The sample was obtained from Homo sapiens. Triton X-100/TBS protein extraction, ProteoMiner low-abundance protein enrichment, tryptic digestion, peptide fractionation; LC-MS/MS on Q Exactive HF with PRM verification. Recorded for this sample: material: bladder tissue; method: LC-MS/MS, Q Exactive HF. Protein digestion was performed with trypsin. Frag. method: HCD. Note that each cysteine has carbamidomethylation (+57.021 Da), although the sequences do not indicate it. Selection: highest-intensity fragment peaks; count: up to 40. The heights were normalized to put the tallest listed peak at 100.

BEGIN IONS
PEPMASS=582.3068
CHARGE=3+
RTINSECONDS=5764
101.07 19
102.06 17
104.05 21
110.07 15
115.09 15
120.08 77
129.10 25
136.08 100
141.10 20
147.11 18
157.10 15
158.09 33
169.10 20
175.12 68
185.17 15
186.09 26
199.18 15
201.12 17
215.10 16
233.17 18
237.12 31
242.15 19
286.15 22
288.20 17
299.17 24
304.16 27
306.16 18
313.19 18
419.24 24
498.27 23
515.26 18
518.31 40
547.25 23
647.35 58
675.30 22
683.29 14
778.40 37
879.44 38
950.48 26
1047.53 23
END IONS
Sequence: NALQAISPATMEVLMR
Reliability: firm
Mods: none
Error: -1.5 ppm
Bond coverage: 12 of 15
Protein: Neurobeachin-like protein 1 (NBEAL1, Q6ZS30)
Organism: Homo sapiens
Measured neutral mass: 1743.899 Da
Stretches of unproven order: N1-A2, Q4-A5, I6-S7
Peaks accounted for: y1 = 175.12, y5 = 647.35, y4 = 518.31, y7 = 879.44, y6 = 778.40, a2 = 158.09, b2 = 186.09, y8 = 950.48, b3 = 299.17, y3 = 419.24, y9 = 1047.53, b5 = 498.27, Imm-M = 104.05, int(PA-CO) = 141.10, int(PA) = 169.10, Imm-Q = 101.07, int(LQ) = 242.15, y9-H2O++ = 515.26, y2 = 306.16, int(ALQ) = 313.19, int(IS) = 201.12, Imm-E = 102.06